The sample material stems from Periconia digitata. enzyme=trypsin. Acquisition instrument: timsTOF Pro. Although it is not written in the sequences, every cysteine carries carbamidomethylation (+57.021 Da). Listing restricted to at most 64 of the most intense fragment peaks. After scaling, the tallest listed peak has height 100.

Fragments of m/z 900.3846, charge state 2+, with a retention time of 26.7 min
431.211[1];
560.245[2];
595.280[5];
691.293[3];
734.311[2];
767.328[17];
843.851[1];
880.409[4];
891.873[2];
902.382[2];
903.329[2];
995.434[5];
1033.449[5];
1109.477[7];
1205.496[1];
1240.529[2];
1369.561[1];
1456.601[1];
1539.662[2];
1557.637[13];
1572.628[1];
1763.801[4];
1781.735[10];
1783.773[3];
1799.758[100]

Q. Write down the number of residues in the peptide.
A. 16 residues.

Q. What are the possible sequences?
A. IETSEMNDIGDSGFER (99%)

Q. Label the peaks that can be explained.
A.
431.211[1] [b4];
560.245[2] [b5];
595.280[5] [y5];
691.293[3] [b6];
734.311[2] [n/a];
767.328[17] [y7];
843.851[1] [y15²⁺];
880.409[4] [y8];
891.873[2] [prec-NH3²⁺];
902.382[2] [n/a];
903.329[2] [b8-NH3];
995.434[5] [y9];
1033.449[5] [b9];
1109.477[7] [y10];
1205.496[1] [b11];
1240.529[2] [y11];
1369.561[1] [y12];
1456.601[1] [y13];
1539.662[2] [n/a];
1557.637[13] [y14];
1572.628[1] [n/a];
1763.801[4] [n/a];
1781.735[10] [n/a];
1783.773[3] [n/a];
1799.758[100] [prec]

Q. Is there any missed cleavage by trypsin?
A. None.

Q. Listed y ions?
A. y5, y7, y8, y9, y10, y11, y12, y13, y14 and y15.